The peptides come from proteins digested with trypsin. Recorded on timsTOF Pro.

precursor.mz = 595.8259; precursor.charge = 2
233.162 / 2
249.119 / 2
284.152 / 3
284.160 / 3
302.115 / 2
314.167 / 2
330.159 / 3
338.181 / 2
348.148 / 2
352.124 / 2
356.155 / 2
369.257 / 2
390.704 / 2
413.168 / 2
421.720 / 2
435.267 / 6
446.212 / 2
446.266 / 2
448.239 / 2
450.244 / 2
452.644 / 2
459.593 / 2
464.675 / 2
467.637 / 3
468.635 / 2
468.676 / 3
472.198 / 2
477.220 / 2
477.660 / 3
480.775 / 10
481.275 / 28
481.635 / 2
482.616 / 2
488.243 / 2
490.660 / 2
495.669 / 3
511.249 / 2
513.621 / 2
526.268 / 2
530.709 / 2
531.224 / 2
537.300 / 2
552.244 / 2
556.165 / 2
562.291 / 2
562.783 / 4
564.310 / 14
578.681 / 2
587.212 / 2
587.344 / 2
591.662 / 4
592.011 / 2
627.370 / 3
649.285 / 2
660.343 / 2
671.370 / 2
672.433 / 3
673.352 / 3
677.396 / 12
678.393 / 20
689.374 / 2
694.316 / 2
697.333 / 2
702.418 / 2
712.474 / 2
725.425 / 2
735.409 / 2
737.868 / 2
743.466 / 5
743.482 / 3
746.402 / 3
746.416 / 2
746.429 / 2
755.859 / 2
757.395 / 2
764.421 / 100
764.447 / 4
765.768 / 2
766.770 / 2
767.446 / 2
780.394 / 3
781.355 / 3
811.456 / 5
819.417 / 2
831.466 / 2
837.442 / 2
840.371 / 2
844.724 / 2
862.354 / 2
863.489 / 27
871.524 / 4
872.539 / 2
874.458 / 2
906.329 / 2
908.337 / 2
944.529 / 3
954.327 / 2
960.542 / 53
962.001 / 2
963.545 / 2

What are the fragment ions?
435.267: y3 +FIR; 564.310: y4 +E; 677.396: y5 +I; 764.421: y6 +S; 863.489: y7 +V; 960.542: y8 +P; 480.775: y8++; 746.416: y6-H2O; 673.352: internal-PVSIEF

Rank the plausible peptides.
MVPVSIEFIR
Confidence: high

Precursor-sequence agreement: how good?
Against the calculated m/z of 595.8337, the error is -13.1 ppm.

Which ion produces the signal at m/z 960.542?
The ion y8 accounts for m/z 960.542: the last 8 residues (PVSIEFIR), charge 1+.

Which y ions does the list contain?
y3, y4, y5, y6, y7 and y8.

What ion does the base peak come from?
The peak at m/z 764.421 comes from y6, that is, the last 6 residues (SIEFIR), charge 1+.